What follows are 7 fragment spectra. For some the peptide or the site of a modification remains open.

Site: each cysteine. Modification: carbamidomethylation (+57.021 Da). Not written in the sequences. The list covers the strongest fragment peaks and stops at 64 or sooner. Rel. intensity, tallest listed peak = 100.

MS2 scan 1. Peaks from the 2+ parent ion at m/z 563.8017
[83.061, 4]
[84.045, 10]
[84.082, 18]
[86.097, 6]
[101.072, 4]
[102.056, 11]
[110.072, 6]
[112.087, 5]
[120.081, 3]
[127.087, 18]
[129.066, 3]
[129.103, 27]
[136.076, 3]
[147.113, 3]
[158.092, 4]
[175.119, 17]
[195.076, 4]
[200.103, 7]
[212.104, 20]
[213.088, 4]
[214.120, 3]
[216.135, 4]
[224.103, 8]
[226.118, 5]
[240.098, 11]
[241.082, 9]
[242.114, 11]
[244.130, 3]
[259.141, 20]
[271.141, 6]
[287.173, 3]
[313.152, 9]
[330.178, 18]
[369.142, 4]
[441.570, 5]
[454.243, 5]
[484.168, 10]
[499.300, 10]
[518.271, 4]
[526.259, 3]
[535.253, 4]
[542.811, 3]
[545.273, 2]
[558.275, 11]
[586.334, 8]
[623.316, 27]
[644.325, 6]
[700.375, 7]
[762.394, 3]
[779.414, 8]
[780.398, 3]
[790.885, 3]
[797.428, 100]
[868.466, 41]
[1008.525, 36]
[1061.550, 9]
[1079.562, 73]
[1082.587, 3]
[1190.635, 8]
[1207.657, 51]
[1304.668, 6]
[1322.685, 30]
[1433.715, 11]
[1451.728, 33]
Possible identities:
- SK(+43.01)APNSPVAGR [55%]
- (+43.01)-SKAPNSPVAGR [30%]
Assigned peaks, taking the likeliest candidate: 175.119 -> y1 +R | 499.300 -> y5 | 586.334 -> y6 +S | 700.375 -> y7 +N | 797.428 -> y8 +P | 868.466 -> y9 +A | 259.141 -> b2 +SK(+43.01) | 330.178 -> b3 +A | 271.141 -> b5++ +PN | 158.092 -> y1-NH3 | 779.414 -> y8-H2O | 780.398 -> y8-NH3 | 242.114 -> b2-NH3 | 313.152 -> b3-NH3 | 454.243 -> internal K(+43.01)APN | 112.087 -> imm R-NH3

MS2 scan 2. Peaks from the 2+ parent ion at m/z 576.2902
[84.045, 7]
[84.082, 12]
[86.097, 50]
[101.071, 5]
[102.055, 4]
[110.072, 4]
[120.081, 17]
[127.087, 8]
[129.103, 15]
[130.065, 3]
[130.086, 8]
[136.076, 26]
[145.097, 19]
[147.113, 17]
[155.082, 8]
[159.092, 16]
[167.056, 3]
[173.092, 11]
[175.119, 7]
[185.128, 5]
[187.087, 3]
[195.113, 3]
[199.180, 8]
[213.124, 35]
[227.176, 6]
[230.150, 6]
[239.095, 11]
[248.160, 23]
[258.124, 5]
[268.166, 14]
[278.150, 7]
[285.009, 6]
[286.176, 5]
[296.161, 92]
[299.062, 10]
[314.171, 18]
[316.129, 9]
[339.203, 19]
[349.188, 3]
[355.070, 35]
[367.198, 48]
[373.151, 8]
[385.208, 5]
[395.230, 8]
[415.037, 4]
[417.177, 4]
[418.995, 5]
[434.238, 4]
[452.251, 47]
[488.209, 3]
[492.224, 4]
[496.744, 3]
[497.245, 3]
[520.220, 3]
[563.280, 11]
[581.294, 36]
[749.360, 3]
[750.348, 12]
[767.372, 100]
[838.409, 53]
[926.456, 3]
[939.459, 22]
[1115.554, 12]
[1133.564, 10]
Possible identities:
- (+27.99)-LATAWEGFTK [90%]
Assigned peaks: 147.113 -> y1 +K | 248.160 -> y2 +T | 395.230 -> y3 +F | 452.251 -> y4 +G | 581.294 -> y5 +E | 767.372 -> y6 +W | 838.409 -> y7 +A | 939.459 -> y8 +T | 213.124 -> b2 +(+27.99)-LA | 314.171 -> b3 +T | 385.208 -> b4 +A | 129.103 -> y1-H2O | 130.086 -> y1-NH3 | 230.150 -> y2-H2O | 434.238 -> y4-H2O | 563.280 -> y5-H2O | 749.360 -> y6-H2O | 750.348 -> y6-NH3 | 496.744 -> y9-H2O++ | 195.113 -> b2-H2O | 296.161 -> b3-H2O | 367.198 -> b4-H2O | 185.128 -> a2 | 286.176 -> a3 | 145.097 -> internal AT-CO | 155.082 -> internal AT-H2O | 173.092 -> internal AT | 258.124 -> internal AW | 316.129 -> internal WE | 373.151 -> internal WEG | 520.220 -> internal WEGF | 84.045 -> imm E-H2O | 84.082 -> imm K-NH3 | 86.097 -> imm L/I | 102.055 -> imm E | 120.081 -> imm F | 159.092 -> imm W | 497.245 -> y9-H2O++ isotope

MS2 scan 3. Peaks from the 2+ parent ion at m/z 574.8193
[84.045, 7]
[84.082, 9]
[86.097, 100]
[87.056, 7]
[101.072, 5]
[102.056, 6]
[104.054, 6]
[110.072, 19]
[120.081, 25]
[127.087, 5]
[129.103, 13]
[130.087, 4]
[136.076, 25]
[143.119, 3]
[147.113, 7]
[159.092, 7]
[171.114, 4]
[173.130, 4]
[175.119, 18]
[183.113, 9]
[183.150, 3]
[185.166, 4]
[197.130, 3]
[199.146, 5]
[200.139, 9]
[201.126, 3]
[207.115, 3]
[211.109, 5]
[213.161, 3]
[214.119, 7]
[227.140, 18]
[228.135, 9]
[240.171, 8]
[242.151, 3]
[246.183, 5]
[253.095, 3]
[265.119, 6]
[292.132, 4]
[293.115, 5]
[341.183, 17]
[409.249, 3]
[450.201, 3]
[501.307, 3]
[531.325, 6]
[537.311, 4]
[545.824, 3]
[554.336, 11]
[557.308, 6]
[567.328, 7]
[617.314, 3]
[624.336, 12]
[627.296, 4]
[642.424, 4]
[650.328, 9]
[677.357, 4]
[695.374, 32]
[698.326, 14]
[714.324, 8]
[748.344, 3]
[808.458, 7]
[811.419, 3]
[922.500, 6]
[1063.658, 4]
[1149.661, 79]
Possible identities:
- (+27.99)-VVNIASYQVK [85%]
Assigned peaks: 147.113 -> y1 +K | 246.183 -> y2 +V | 537.311 -> y4 +YQ | 624.336 -> y5 +S | 695.374 -> y6 +A | 808.458 -> y7 +I | 922.500 -> y8 +N | 227.140 -> b2 +(+27.99)-VV | 341.183 -> b3 +N | 129.103 -> y1-H2O | 130.087 -> y1-NH3 | 677.357 -> y6-H2O | 199.146 -> a2 | 450.201 -> internal ASYQ | 84.045 -> imm Q-NH3 | 84.082 -> imm K-NH3 | 86.097 -> imm L/I | 87.056 -> imm N | 101.072 -> imm Q | 136.076 -> imm Y

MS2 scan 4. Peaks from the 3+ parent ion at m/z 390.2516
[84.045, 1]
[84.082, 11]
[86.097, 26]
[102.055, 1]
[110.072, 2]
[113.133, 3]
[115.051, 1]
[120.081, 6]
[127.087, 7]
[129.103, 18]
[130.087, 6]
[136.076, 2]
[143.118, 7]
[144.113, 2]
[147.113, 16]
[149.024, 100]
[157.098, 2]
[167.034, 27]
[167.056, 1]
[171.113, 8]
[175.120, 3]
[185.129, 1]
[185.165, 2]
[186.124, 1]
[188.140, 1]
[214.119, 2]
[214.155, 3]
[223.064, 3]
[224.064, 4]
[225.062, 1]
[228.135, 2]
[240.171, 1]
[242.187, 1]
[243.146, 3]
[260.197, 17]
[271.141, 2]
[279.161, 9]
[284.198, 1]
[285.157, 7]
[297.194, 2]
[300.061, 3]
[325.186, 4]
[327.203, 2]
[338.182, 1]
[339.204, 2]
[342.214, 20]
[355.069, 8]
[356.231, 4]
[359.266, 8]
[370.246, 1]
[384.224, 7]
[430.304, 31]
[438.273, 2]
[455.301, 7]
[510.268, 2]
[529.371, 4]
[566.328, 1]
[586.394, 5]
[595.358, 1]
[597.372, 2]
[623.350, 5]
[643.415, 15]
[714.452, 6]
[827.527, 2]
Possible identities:
- VAK(+43.01)LAGGVAVIK [85%]
Assigned peaks: 147.113 -> y1 +K | 260.197 -> y2 +I | 359.266 -> y3 +V | 430.304 -> y4 +A | 529.371 -> y5 +V | 586.394 -> y6 +G | 643.415 -> y7 +G | 714.452 -> y8 +A | 171.113 -> b2 +VA | 342.214 -> b3 +K(+43.01) | 455.301 -> b4 +L | 129.103 -> y1-H2O | 130.087 -> y1-NH3 | 242.187 -> y2-H2O | 325.186 -> b3-NH3 | 438.273 -> b4-NH3 | 566.328 -> b6-NH3 | 623.350 -> b7-NH3 | 143.118 -> a2 | 115.051 -> internal GG | 157.098 -> internal GV | 185.129 -> internal LA | 214.119 -> internal GGV | 228.135 -> internal GVA | 243.146 -> internal AK(+43.01) | 284.198 -> internal AVI | 285.157 -> internal AGGV | 327.203 -> internal GVAV | 356.231 -> internal AK(+43.01)L | 84.082 -> imm K-NH3 | 86.097 -> imm L/I

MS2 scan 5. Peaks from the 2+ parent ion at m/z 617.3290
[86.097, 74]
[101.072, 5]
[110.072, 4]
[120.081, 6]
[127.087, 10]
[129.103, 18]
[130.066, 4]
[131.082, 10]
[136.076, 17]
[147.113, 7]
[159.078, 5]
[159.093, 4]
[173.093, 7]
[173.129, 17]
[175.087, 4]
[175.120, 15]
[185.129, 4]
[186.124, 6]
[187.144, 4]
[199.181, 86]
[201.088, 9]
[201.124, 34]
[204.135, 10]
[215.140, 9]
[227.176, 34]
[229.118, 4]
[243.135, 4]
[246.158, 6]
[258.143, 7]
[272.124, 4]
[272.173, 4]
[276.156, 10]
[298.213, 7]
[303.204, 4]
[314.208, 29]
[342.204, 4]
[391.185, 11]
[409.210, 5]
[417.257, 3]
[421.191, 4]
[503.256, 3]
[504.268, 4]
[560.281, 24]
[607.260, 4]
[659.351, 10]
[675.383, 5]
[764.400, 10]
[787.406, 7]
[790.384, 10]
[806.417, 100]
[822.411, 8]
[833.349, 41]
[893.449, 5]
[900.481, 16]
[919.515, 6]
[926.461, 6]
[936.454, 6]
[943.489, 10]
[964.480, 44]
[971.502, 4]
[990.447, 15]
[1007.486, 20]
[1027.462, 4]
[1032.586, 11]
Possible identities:
- LIAEAM(+15.99)DK(+43.01)VGK [50%]
Assigned peaks: 147.113 -> y1 +K | 204.135 -> y2 +G | 303.204 -> y3 +V | 936.454 -> y8 | 1007.486 -> y9 +A | 227.176 -> b2 +LI | 298.213 -> b3 +A | 129.103 -> y1-H2O | 186.124 -> y2-H2O | 790.384 -> y7-NH3 | 943.489 -> y9-CH4SO | 199.181 -> a2 | 272.124 -> internal AEA | 86.097 -> imm L/I

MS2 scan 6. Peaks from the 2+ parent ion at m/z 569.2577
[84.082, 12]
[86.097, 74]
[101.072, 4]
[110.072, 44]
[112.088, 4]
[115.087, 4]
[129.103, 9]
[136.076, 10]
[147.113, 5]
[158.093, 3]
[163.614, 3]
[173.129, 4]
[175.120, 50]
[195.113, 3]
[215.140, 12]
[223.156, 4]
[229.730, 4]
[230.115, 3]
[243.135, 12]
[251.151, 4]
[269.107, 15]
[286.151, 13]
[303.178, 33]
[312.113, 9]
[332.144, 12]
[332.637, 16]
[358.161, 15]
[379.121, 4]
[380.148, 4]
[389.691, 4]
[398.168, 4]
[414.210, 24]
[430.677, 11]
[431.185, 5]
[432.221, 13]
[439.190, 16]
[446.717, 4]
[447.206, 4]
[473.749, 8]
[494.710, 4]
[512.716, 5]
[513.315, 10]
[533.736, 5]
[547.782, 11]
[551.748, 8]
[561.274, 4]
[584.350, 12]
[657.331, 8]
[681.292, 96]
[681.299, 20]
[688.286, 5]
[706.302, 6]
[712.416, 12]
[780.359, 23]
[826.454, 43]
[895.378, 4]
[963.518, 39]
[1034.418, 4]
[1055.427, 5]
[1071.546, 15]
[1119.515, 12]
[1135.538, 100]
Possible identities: unidentified

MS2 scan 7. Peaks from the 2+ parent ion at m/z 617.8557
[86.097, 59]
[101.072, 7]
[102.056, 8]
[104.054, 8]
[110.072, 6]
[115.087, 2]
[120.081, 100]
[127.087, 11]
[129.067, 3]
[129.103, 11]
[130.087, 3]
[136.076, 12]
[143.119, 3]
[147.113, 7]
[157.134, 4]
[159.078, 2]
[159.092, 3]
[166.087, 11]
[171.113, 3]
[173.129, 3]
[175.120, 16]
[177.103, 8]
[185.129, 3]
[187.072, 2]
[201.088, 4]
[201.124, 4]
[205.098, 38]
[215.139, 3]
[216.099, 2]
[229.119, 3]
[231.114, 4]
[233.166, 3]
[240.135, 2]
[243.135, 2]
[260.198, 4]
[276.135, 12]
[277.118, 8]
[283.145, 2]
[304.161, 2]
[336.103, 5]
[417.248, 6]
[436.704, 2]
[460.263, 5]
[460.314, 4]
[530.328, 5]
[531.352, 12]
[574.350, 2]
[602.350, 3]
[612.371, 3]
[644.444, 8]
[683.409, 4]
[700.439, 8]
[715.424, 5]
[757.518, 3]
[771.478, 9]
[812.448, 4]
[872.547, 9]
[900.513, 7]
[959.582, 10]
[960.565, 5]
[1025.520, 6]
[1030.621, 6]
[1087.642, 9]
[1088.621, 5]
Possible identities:
- FGASS(+27.99)LLASLLK [90%]
Assigned peaks: 147.113 -> y1 +K | 260.198 -> y2 +L | 460.314 -> y4 +SL | 531.352 -> y5 +A | 644.444 -> y6 +L | 757.518 -> y7 +L | 872.547 -> y8 +S(+27.99) | 959.582 -> y9 +S | 1030.621 -> y10 +A | 1087.642 -> y11 +G | 205.098 -> b2 +FG | 276.135 -> b3 +A | 129.103 -> y1-H2O | 130.087 -> y1-NH3 | 177.103 -> a2 | 101.072 -> internal GA-CO | 129.067 -> internal GA | 157.134 -> internal LA-CO | 159.078 -> internal AS | 173.129 -> internal SL-CO | 185.129 -> internal LA | 201.124 -> internal SL | 216.099 -> internal GAS | 229.119 -> internal S(+27.99)L | 86.097 -> imm L/I | 120.081 -> imm F

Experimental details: Species: Enterobacter cloacae. Digestion was done with trypsin. Source instrument: Q Exactive Plus. Note that fragments of known charge are reported as if singly charged.